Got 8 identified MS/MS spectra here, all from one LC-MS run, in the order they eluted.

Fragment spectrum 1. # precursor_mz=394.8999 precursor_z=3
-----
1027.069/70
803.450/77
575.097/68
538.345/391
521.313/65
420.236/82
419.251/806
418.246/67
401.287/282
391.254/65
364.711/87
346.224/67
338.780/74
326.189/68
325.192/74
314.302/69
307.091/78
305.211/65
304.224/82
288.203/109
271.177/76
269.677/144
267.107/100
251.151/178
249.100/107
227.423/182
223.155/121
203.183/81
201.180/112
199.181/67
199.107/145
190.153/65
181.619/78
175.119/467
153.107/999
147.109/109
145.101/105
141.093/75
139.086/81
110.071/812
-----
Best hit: (+304.21)-NPEHLIR (98%)
Molecular formula: C45[13C]7H87N16[15N]O14; Intensity explained: 54%
Assigned peaks:
immonium H	110.071
y(1)	175.119
int(HL-CO)	223.155
int(EH-H2O)	249.100
int(HL)	251.151
int(EH)	267.107
y(4)(2+)	269.677
y(2)-NH3	271.177
y(2)	288.203
intact tag	305.211
y(5)-H2O(2+)	325.192
y(3)	401.287
b(1)	419.251
y(4)	538.345

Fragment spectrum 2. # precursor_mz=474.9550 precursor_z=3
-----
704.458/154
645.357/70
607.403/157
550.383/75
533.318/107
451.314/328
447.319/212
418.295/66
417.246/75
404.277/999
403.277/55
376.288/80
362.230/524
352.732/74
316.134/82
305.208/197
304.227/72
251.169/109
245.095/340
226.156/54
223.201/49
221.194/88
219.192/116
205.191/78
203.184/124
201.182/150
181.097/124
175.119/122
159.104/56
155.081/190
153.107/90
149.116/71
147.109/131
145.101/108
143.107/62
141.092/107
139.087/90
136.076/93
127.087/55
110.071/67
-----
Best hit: (+304.21)-VPM(+15.99)APGVK(+304.21) (99%)
Molecular formula: C50[13C]14H111N15[15N]2O16S; Intensity explained: 36%
Assigned peaks:
intact tag	305.208
y(4)(2+)	352.732
a(1)	376.288
b(1)	404.277
y(1)	451.314
y(2)	550.383
y(3)	607.403
y(4)	704.458

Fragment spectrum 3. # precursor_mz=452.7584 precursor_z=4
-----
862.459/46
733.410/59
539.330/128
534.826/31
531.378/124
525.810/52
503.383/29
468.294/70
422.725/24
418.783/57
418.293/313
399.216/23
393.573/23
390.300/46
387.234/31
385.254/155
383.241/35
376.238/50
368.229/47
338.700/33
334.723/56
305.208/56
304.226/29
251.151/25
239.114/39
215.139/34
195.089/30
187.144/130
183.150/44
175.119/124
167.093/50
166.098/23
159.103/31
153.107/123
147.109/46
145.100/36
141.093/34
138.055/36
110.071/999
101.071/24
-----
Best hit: (+304.21)-LLHTLEGHAM(+15.99)PIR (99%)
Molecular formula: C73[13C]7H134N23[15N]O21S; Intensity explained: 78%
Assigned peaks:
immonium H	110.071
int(GH-CO)	167.093
y(1)	175.119
int(TL-CO)	187.144
int(GH)	195.089
int(TL)	215.139
int(HT)	239.114
int(LH)	251.151
b(3)(2+)	334.723
y(3)-NH3	368.229
b(4)-H2O(2+)	376.238
y(3)	385.254
a(1)	390.300
y(7)(2+)	399.216
b(1)	418.293
y(4)-CH4SO	468.294
a(2)	503.383
b(7)-H2O(2+)	525.810
b(2)	531.378
b(7)(2+)	534.826
y(5)-CH4SO	539.330
y(7)-CH4SO	733.410

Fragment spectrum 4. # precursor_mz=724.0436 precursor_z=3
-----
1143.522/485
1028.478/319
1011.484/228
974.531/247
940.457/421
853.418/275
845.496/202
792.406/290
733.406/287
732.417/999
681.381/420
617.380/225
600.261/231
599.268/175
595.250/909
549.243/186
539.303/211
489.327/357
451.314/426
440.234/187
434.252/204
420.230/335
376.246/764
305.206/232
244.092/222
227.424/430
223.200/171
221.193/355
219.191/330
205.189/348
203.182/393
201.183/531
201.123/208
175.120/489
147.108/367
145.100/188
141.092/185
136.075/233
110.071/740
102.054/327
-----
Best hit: (+304.21)-ALQDLENAASGDAAVHQR (99%)
Molecular formula: C83[13C]7H148N29[15N]O32; Intensity explained: 45%
Assigned peaks:
immonium E	102.054
immonium H	110.071
y(1)	175.120
int(QD)	244.092
b(1)	376.246
y(3)	440.234
b(2)	489.327
y(4)	539.303
b(3)	617.380
y(6)	681.381
b(4)	732.417
b(5)	845.496
y(8)	853.418
y(9)	940.457
b(6)	974.531
y(10)	1011.484

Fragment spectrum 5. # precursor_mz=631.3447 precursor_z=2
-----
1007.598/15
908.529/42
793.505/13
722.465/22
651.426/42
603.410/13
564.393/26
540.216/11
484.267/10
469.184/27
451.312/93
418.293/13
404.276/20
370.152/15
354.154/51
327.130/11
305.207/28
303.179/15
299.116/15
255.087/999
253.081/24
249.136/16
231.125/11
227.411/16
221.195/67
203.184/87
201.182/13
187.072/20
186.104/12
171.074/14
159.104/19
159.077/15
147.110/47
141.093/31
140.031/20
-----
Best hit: (+42.01)-M(+15.99)AHAAASIK(+304.21) (90%)
Molecular formula: C47[13C]7H92N15[15N]O16S; Intensity explained: 15%; Taxon: Capra hircus
Assigned peaks:
intact tag	305.207
a(3)	370.152
y(1)	451.312
b(4)	469.184
b(5)	540.216
y(2)	564.393
y(3)	651.426
y(4)	722.465
y(5)	793.505

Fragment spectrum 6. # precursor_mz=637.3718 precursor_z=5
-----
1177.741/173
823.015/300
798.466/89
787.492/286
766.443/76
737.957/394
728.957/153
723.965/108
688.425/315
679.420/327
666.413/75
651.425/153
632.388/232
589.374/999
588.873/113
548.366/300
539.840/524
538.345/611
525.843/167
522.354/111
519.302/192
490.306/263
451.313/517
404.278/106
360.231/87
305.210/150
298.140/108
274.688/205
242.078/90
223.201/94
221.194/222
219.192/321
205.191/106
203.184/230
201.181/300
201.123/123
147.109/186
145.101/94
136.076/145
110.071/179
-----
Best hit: (+304.21)-K(+304.21)QNVVPTVVAVGSDVDTDVLSK(+304.21) (90%)
Molecular formula: C119[13C]21H240N35[15N]3O44; Intensity explained: 57%; Taxon: Capra hircus
Assigned peaks:
int(TV)	201.123
intact tag	305.210
y(1)	451.313
b(3)(2+)	490.306
y(2)	538.345
b(4)(2+)	539.840
b(5)(2+)	589.374
y(3)	651.425
b(7)-H2O(2+)	679.420
b(7)(2+)	688.425
b(8)-H2O(2+)	728.957
b(8)(2+)	737.957
b(9)(2+)	787.492
b(10)(2+)	823.015
b(5)	1177.741

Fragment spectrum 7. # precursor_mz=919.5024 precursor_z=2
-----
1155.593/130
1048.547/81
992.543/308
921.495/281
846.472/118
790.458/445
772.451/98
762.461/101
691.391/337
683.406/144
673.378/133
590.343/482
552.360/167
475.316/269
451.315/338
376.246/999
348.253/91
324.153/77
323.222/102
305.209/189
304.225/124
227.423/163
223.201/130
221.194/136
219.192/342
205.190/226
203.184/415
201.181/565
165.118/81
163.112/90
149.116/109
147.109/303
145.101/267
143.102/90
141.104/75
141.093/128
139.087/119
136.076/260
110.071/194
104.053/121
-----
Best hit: (+304.21)-AVDTVMAYMTK(+304.21) (99%)
Molecular formula: C67[13C]14H136N18[15N]2O23S2; Intensity explained: 58%
Assigned peaks:
immonium M	104.053
immonium Y	136.076
intact tag	305.209
a(1)	348.253
b(1)	376.246
y(1)	451.315
b(2)	475.316
y(2)	552.360
b(3)	590.343
b(4)-H2O	673.378
y(3)	683.406
b(4)	691.391
a(5)	762.461
b(5)-H2O	772.451
b(5)	790.458
y(4)	846.472
b(6)	921.495
b(7)	992.543
y(6)	1048.547
b(8)	1155.593

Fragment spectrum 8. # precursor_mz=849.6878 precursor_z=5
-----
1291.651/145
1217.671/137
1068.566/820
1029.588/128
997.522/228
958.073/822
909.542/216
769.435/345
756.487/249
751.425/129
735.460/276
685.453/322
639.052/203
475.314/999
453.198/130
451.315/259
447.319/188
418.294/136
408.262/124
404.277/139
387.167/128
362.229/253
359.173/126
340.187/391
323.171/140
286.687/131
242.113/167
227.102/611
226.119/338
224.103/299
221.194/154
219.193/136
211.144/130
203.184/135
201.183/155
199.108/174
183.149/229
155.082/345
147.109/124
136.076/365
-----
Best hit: (+304.21)-GIPLATGDTSPEPELLPGAPLPPPK(+304.21)EVINGNIK(+304.21) (90%)
Molecular formula: C172[13C]21H319N46[15N]3O56; Intensity explained: 36%; Taxon: Capra hircus
Assigned peaks:
int(PGA)	226.119
int(PGAP)	323.171
int(PEL)	340.187
b(1)	362.229
a(2)	447.319
y(1)	451.315
int(PEPE)	453.198
b(2)	475.314
b(4)	685.453
y(4)	735.460
b(5)	756.487
b(8)	1029.588
b(10)	1217.671

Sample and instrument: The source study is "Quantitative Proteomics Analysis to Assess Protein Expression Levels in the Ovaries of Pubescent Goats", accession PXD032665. Sample: Capra hircus. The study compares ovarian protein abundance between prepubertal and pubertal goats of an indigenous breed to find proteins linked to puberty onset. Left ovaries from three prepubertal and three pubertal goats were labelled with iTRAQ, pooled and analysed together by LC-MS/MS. Recorded for this sample: strain: Anhui white goat; material: ovary; itraq mix: prepubertal and pubertal ovaries. Protein digestion was performed with trypsin. Measured on Q Exactive HF.